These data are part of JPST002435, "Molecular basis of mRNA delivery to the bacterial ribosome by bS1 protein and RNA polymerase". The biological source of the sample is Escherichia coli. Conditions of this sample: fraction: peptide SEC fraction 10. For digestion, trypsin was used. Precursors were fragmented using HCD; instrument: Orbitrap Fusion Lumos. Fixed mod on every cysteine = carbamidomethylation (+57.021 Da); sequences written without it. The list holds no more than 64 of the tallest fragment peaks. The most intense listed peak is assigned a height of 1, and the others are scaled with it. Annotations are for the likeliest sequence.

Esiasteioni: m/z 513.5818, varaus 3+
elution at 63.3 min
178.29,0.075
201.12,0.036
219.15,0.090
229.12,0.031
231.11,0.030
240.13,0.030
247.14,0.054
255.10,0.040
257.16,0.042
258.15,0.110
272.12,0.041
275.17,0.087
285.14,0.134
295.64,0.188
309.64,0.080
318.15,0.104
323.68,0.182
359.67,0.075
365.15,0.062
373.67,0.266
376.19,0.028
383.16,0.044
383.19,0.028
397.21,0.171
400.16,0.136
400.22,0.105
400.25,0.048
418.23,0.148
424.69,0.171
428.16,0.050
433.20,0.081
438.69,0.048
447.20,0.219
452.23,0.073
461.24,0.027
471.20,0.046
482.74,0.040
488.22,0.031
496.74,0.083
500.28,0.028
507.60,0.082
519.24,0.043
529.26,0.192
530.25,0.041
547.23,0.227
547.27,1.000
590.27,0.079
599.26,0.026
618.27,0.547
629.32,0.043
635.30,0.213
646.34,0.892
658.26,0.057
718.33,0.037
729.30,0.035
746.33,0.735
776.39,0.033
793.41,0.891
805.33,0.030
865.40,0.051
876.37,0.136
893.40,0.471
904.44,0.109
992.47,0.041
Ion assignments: 275.17: y2 | 418.23: y3 | 547.27: y4 | 646.34: y5 | 323.68: y5^2+ | 793.41: y6 | 397.21: y6^2+ | 461.24: y7^2+ | 285.14: b2 | 400.16: b3 | 547.23: b4 | 618.27: b5 | 309.64: b5^2+ | 746.33: b6 | 373.67: b6^2+ | 893.40: b7 | 447.20: b7^2+ | 992.47: b8 | 496.74: b8^2+ | 257.16: y2-H2O | 258.15: y2-NH3 | 400.22: y3-H2O | 529.26: y4-H2O | 530.25: y4-NH3 | 629.32: y5-NH3 | 776.39: y6-NH3 | 904.44: y7-NH3 | 452.23: y7-H2O^2+ | 729.30: b6-NH3 | 365.15: b6-NH3^2+ | 876.37: b7-NH3 | 438.69: b7-NH3^2+ | 488.22: b8-NH3^2+ | 519.24: a4 | 590.27: a5 | 718.33: a6 | 865.40: a7 | 201.12: int(VE-CO) | 219.15: int(FV-CO) | 229.12: int(VE) | 247.14: int(FV) | 272.12: int(E(+14.02)Q) | 376.19: int(FVE) | 471.20: int(HDFA)
Top hit: FHDFAQFVEE(+14.02)QK (very likely)
PTMs: methylation on E10
Molecular formula: C72H99N17O21
Theoretical neutral mass: 1537.7201 Da
Mass error: +2.2 ppm
Explained intensity: 85%
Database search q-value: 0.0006